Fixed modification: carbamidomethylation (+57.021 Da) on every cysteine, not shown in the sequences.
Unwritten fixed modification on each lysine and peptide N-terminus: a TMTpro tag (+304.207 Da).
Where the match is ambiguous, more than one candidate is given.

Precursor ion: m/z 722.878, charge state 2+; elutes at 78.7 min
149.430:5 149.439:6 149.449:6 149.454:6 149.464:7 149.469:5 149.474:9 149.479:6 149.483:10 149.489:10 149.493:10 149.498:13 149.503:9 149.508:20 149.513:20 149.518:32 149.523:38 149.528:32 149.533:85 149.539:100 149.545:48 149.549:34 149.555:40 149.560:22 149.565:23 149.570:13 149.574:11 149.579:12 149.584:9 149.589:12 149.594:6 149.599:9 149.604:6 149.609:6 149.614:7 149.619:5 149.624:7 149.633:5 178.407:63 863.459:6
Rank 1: SDVWAFGVLM[Oxidation] [very weak]
Fragment ions: 863.459 -> b5

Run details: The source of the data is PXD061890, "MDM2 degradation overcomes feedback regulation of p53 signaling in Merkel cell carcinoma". Sample from Homo sapiens. Proteolysis: trypsin. Instrument used: Orbitrap Fusion Lumos. Fragmentation used: HCD.